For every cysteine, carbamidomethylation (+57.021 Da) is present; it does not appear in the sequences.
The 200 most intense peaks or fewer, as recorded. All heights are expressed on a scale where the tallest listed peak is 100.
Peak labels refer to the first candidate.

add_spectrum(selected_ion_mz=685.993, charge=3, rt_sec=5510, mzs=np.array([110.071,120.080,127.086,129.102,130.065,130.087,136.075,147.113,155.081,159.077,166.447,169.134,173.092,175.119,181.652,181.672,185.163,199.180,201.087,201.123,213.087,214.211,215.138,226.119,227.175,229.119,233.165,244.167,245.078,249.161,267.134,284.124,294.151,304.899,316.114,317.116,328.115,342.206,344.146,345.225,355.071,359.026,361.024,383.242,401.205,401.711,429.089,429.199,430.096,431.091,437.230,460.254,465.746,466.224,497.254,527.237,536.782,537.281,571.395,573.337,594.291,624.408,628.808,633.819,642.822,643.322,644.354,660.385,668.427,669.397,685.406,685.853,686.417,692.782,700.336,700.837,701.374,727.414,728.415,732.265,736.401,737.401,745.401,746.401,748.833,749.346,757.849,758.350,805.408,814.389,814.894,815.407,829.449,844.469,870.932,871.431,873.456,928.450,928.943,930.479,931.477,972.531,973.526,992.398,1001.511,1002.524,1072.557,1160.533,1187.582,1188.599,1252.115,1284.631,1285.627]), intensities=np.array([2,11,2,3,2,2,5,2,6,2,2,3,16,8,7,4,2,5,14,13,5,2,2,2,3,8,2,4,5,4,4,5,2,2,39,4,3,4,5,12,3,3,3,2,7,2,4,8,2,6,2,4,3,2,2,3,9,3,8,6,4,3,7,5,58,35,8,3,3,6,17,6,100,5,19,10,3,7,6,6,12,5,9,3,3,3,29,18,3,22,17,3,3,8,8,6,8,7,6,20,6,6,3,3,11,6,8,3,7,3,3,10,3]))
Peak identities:
y1 175.119
y3 345.225
y4 460.254
y5 573.337
y6 736.401
y7 873.456
y7^2 437.230
y8 930.479
y8^2 465.746
y9 1001.511
y10 1072.557
y10^2 536.782
y11 1187.582
y11^2 594.291
y12 1284.631
y12^2 642.822
y13^2 700.336
y14^2 757.849
y15^2 814.389
y16^2 870.932
y17^2 928.450
b2 201.087
b3 316.114
b4 429.199
y12-H2O^2 633.819
a2 173.092
a4 401.205
int LL-CO 199.180
int DL-CO 201.123
int DP 213.087
int LL 227.175
int DL 229.119
int ED 245.078
int PDA 284.124
int DDP 328.115
int DLL 342.206
int LDD 344.146
H immonium 110.071
Y immonium 136.075
b3 iso1 317.116
y10^2 iso1 537.281
y12^2 iso1 643.322
y13^2 iso1 700.837
y6 iso1 737.401
y14^2 iso1 758.350
y15^2 iso1 814.894
y16^2 iso1 871.431
y8 iso1 931.477
y12 iso1 1285.627
Best candidate: AEDLLDDPDAAGHYLDAVR, 0.99
Modified residues: none; Calculated monoisotopic mass: 2054.9545 Da; Intensity explained: 59%; Cleavages seen: 16 of 18; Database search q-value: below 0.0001; From protein: Uncharacterized protein (Rv1748, P72005); Species: Mycobacterium tuberculosis; Observed mass: 2054.957 Da; Order not shown by the fragments: A1-E2, A17-V18

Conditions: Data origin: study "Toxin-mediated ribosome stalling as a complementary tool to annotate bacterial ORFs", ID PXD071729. Sample: Mycobacterium tuberculosis H37Rv. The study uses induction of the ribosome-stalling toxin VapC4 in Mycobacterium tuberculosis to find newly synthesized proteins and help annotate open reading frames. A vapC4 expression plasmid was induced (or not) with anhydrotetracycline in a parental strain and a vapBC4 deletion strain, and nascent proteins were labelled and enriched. enzyme=trypsin. Note that the instrument was Orbitrap Eclipse.